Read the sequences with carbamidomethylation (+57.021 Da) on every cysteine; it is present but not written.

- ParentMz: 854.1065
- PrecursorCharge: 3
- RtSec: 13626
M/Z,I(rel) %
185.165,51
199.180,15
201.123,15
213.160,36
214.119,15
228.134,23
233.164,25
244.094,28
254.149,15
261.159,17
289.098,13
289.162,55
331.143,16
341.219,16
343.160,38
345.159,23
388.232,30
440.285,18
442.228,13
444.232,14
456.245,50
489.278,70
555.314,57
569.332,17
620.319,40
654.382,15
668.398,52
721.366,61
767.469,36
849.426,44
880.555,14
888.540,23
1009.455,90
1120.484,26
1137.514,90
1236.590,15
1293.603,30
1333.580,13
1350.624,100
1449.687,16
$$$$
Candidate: VLDGAVLVLCAVGGVQCQTMTVNR, probability 99%
Calculated mass: 2559.2971 Da
Precursor error: +0.2 ppm
Intensity explained: 86%
Bonds covered: 18 of 23
Source protein: Elongation factor G, mitochondrial (GFM1, Q96RP9)
Position in protein: 137-160
Organism: Homo sapiens
Observed mass: 2559.298 Da
Residues the ladder does not order: V1-L2, D3-A5, C10-A11, N23-R24
Fragment annotation: {"185.165": "a2", "201.123": "int. TV", "213.160": "b2", "214.119": "int. VN", "228.134": "int. VQ", "244.094": "int. DGA", "289.098": "int. QC", "289.162": "y2", "331.143": "int. CAV", "341.219": "int. GAVL", "343.160": "int. DGAV", "345.159": "int. LCA", "388.232": "y3", "456.245": "b5", "489.278": "y4", "555.314": "b6", "620.319": "y5", "668.398": "b7", "721.366": "y6", "767.469": "b8", "849.426": "y7", "880.555": "b9", "1009.455": "y8", "1120.484": "y9-17", "1137.514": "y9", "1236.590": "y10", "1293.603": "y11", "1350.624": "y12", "1449.687": "y13"}

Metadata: The sample analysed here came from Homo sapiens. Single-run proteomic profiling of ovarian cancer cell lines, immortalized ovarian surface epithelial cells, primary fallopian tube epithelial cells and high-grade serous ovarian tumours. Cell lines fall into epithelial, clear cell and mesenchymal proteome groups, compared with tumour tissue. Recorded for this sample: material: cell line; strain: OVKATE. enzyme=trypsin. Frag. method: HCD.